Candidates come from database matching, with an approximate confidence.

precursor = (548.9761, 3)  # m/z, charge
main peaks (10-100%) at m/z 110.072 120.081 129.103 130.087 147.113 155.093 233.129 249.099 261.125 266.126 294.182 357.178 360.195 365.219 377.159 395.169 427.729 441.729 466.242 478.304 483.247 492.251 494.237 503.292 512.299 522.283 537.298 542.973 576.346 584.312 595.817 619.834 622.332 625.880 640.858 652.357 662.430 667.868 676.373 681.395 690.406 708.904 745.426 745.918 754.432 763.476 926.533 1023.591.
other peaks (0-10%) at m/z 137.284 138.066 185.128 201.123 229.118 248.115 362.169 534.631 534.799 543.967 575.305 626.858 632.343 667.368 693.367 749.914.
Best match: HQEVKPYTLALAFK (confidence 0.99)
Theoretical neutral mass: 1643.9035 Da | Precursor error: +1.8 ppm | Share of listed intensity explained: 87% | From protein: 5-formyltetrahydrofolate cyclo-ligase (MTHFS, P49914) | Residues: 163-176 | Precursor neutral mass: 1643.906 Da | Order not fixed by the main ion series: L9-A10
Assignments: y1 = 147.11 | y2 = 294.18 | y3 = 365.22 | y4 = 478.30 | y6 = 662.43 | y7 = 763.48 | y8 = 926.53 | y9 = 1023.59 | y9^2+ = 512.30 | y10^2+ = 576.35 | y11^2+ = 625.88 | y12^2+ = 690.41 | y13^2+ = 754.43 | b2 = 266.13 | b3 = 395.17 | b4 = 494.24 | b5 = 622.33 | b6^2+ = 360.20 | b7^2+ = 441.73 | b8^2+ = 492.25 | b10^2+ = 584.31 | b11^2+ = 640.86 | b12^2+ = 676.37 | b13^2+ = 749.91 | y1-H2O = 129.10 | y1-NH3 = 130.09 | y9-H2O^2+ = 503.29 | y12-H2O^2+ = 681.40 | y13-H2O^2+ = 745.43 | y13-NH3^2+ = 745.92 | b2-H2O = 248.12 | b2-NH3 = 249.10 | b3-H2O = 377.16 | b8-H2O^2+ = 483.25 | b10-H2O^2+ = 575.31 | b11-NH3^2+ = 632.34 | b12-H2O^2+ = 667.37 | b12-NH3^2+ = 667.87 | a4 = 466.24 | precursor-H2O^3+ = 542.97 | internal LA = 185.13 | internal EV-CO = 201.12 | internal EV = 229.12 | internal PY-CO = 233.13 | internal PY = 261.13 | internal QEV = 357.18 | internal PYT = 362.17 | H immonium = 110.07 | F immonium = 120.08

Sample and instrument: organism=Homo sapiens. Fragmentation mode: HCD.